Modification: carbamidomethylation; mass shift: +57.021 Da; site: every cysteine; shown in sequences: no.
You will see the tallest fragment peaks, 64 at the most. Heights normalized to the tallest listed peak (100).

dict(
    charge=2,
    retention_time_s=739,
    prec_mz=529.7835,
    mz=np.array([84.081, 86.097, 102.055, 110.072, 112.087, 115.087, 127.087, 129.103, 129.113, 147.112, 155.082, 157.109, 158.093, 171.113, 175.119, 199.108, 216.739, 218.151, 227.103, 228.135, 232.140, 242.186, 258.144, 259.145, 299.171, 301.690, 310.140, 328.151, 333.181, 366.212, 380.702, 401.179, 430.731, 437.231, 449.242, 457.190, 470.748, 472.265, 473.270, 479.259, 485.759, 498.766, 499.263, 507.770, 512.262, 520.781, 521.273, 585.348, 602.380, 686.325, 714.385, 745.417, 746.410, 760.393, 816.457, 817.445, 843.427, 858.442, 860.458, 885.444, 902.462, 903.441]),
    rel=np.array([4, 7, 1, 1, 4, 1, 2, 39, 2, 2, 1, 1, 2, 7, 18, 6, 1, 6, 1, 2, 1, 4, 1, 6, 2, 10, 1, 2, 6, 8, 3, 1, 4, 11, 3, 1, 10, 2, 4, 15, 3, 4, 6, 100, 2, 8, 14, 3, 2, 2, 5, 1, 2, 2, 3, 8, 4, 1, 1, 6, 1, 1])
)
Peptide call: TPEEIRTGR, confident, 99%
Modified residues: none; Elemental formula: C43H75N15O16; Bond coverage: 6 of 8; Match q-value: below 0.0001; Organism: Frankia alni; Stretches of unproven order: I5-T7
Fragment matches:
- 175.119: y1
- 232.140: y2
- 602.380: y5
- 301.690: y5²⁺
- 366.212: y6²⁺
- 860.458: y7
- 430.731: y7²⁺
- 479.259: y8²⁺
- 199.108: b2
- 328.151: b3
- 457.190: b4
- 157.109: y1-H2O
- 158.093: y1-NH3
- 472.265: y4-NH3
- 585.348: y5-NH3
- 714.385: y6-NH3
- 843.427: y7-NH3
- 470.748: y8-NH3²⁺
- 310.140: b3-H2O
- 171.113: a2
- 520.781: p-H2O²⁺
- 521.273: p-NH3²⁺
- 86.097: immonium L/I
- 102.055: immonium E
- 112.087: immonium R-NH3
- 129.113: immonium R

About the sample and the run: Sample from Frankia alni ACN14a. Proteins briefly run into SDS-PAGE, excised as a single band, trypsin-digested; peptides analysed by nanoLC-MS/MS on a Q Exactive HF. The proteins had been digested by trypsin.